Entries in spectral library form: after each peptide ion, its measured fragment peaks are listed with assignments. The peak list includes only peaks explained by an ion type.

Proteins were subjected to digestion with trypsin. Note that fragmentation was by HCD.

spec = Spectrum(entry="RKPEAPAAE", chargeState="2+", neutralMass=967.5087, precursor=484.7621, peaks=[(130.050, 8, "y1-H2O"), (141.102, 19, "AP-CO internal"), (148.060, 53, "y1"), (169.097, 38, "AP internal"), (219.097, 53, "y2"), (240.134, 18, "APA internal"), (285.203, 8, "b2"), (291.671, 8, "b5++"), (340.198, 41, "b6++"), (366.710, 9, "b7-H2O++"), (375.716, 85, "b7++"), (387.187, 28, "y4"), (411.235, 63, "b8++"), (458.224, 7, "y5"), (511.298, 24, "b4"), (554.340, 28, "a5"), (582.335, 100, "b5"), (679.387, 13, "b6"), (722.430, 41, "a7"), (750.425, 63, "b7"), (793.466, 17, "a8"), (821.461, 32, "b8")])
Estimated confidence: 0.98

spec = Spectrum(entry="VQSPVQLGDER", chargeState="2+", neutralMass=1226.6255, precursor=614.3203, peaks=[(169.133, 3, "PV-CO internal"), (175.119, 6, "y1"), (197.128, 2, "PV internal"), (200.139, 3, "a2"), (211.108, 14, "b2-NH3"), (216.098, 4, "QS internal"), (228.134, 38, "b2"), (298.140, 3, "b3-NH3"), (304.161, 24, "y2"), (315.166, 14, "b3"), (325.187, 4, "PVQ internal"), (412.219, 3, "b4"), (457.241, 14, "y8++"), (476.210, 11, "y4"), (491.751, 6, "y9-H2O++"), (500.757, 10, "y9++"), (555.780, 7, "y10-H2O++"), (589.294, 13, "y5"), (700.326, 3, "y6-NH3"), (717.352, 21, "y6"), (816.420, 9, "y7"), (913.473, 67, "y8"), (982.494, 4, "y9-H2O"), (1000.505, 100, "y9"), (1111.537, 5, "y10-NH3")])
Estimated confidence: 0.99